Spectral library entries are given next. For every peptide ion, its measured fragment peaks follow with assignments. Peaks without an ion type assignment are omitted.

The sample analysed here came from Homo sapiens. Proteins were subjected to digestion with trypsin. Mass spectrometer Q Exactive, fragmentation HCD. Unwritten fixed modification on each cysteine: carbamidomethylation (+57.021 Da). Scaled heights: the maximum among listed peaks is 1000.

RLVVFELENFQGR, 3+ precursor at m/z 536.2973
> 157.109 21 <y1-H2O>
> 158.093 42 <y1-NH3>
> 175.120 79 <y1>
> 215.115 19 <y2-NH3>
> 215.140 61 <internal EL-CO>
> 225.124 20 <internal EL-H2O>
> 226.084 35 <internal EN-H2O>
> 232.141 154 <y2>
> 234.124 34 <internal NF-CO>
> 243.135 66 <internal EL>
> 244.094 26 <internal EN>
> 249.124 23 <internal FE-CO>
> 262.120 24 <internal NF>
> 270.194 25 <b2>
> 276.135 37 <internal FQ>
> 277.119 77 <internal FE>
> 341.267 50 <a3>
> 343.173 86 <y3-NH3>
> 352.235 19 <b3-NH3>
> 360.200 207 <y3>
> 369.262 122 <b3>
> 390.177 22 <internal NFQ>
> 440.336 181 <a4>
> 451.303 28 <b4-NH3>
> 468.331 544 <b4>
> 490.245 18 <y4-NH3>
> 507.270 261 <y4>
> 587.405 155 <a5>
> 604.287 114 <y5-NH3>
> 615.400 433 <b5>
> 621.312 639 <y5>
> 716.446 255 <a6>
> 727.416 31 <b6-NH3>
> 732.345 102 <y6-H2O>
> 733.332 173 <y6-NH3>
> 744.442 1000 <b6>
> 750.355 448 <y6>
> 829.534 78 <a7>
> 839.515 19 <b7-H2O>
> 846.409 46 <y7-NH3>
> 857.527 190 <b7>
> 863.440 179 <y7>
> 974.470 26 <y8-H2O>
> 975.462 39 <y8-NH3>
> 986.571 75 <b8>
> 992.478 43 <y8>
> 1100.614 44 <b9>
Reliability: 0.99